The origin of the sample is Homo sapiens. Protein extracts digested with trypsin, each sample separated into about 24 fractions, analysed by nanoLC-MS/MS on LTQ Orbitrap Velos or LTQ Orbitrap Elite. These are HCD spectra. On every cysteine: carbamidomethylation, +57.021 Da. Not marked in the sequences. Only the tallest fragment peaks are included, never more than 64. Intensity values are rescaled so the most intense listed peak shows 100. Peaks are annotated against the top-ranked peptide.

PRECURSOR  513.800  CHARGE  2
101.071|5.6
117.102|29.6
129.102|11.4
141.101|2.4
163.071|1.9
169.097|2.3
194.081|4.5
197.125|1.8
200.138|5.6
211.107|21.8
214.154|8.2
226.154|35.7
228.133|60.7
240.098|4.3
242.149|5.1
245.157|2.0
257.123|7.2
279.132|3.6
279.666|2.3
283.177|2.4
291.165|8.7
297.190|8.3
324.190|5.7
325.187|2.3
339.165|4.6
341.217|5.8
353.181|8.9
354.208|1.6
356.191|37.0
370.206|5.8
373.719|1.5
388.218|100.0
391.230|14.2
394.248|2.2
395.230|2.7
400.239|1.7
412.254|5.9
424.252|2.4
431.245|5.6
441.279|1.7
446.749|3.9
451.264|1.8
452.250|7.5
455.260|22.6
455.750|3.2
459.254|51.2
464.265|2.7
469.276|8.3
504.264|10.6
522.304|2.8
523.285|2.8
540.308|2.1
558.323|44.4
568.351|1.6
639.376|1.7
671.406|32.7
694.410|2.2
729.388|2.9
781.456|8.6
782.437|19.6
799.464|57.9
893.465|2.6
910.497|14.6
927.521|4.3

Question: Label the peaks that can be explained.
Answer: 163.071 is y2 +GS | 291.165 is y3 +K | 388.218 is y4 +P | 459.254 is y5 +A | 558.323 is y6 +V | 279.666 is y6++ | 671.406 is y7 +I | 799.464 is y8 +Q | 400.239 is y8++ | 927.521 is y9 +Q | 464.265 is y9++ | 228.133 is b2 +VQ | 356.191 is b3 +Q | 469.276 is b4 +I | 639.376 is b6 +VA | 370.206 is y4-H2O | 540.308 is y6-H2O | 781.456 is y8-H2O | 782.437 is y8-NH3 | 391.230 is y8-H2O++ | 910.497 is y9-NH3 | 455.260 is y9-H2O++ | 455.750 is y9-NH3++ | 211.107 is b2-NH3 | 339.165 is b3-NH3 | 451.264 is b4-H2O | 452.250 is b4-NH3 | 424.252 is b8-NH3++ | 200.138 is a2 | 441.279 is a4 | 141.101 is AP-CO internal | 169.097 is AP internal | 214.154 is QI-CO internal | 226.154 is PK internal | 242.149 is QI internal | 257.123 is QQ internal | 283.177 is PKG internal | 297.190 is APK internal | 341.217 is QIV internal | 412.254 is QIVA internal | 101.071 is immonium Q

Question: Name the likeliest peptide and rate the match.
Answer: VQQIVAPKGS
Match confidence: confident, 99%

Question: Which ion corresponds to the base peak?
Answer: The peak at m/z 388.218 is assigned to y4, which represents the last 4 residues (PKGS), charge 1+.